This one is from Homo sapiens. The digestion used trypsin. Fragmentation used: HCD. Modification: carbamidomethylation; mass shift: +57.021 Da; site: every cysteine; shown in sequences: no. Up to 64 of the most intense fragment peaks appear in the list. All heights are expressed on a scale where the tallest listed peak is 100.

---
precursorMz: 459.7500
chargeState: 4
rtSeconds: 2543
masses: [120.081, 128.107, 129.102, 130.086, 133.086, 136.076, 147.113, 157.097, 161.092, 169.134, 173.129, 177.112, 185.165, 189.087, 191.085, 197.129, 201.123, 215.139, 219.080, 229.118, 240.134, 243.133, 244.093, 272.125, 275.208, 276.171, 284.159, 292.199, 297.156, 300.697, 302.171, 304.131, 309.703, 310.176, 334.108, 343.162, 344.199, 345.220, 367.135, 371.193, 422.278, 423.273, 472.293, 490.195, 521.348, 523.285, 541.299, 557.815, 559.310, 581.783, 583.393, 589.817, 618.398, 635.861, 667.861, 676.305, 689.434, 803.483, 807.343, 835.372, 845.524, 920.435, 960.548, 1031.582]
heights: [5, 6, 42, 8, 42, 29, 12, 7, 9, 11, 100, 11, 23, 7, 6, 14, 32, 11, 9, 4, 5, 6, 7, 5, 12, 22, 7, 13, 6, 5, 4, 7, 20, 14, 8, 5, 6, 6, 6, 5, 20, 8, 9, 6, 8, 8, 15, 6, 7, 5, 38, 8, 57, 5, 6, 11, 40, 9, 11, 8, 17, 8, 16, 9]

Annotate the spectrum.
120.081,imm. F
129.102,y1-H2O
130.086,y1-NH3
147.113,y1
157.097,internal GV
161.092,internal TS-CO
169.134,internal PV-CO
173.129,a2
189.087,internal TS
191.085,internal M[Oxidation]A-CO
197.129,internal PV
201.123,b2
219.080,internal M[Oxidation]A
244.093,internal ADG
272.125,internal DGV
275.208,y2
276.171,internal FK
284.159,b3-H2O
302.171,b3
304.131,internal GVM[Oxidation]
309.703,y5 2+
334.108,internal M[Oxidation]AD
343.162,internal ADGV
344.199,internal PVF
345.220,y6 2+
371.193,b4-H2O
422.278,y3
472.293,internal PVFK
521.348,y4
541.299,b6-H2O
557.815,y11-CH4SO 2+
559.310,b6
589.817,y11 2+
618.398,y5
635.861,y13-CH4SO 2+
667.861,y13 2+
689.434,y6
845.524,y8
960.548,y9
1031.582,y10

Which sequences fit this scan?
  TVTSLGVM[Oxidation]ADGVAPVFKK (90%)

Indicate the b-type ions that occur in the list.
b2, b3 and b6.

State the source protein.
WW domain-binding protein 4 (WBP4, O75554), residues 341 to 358.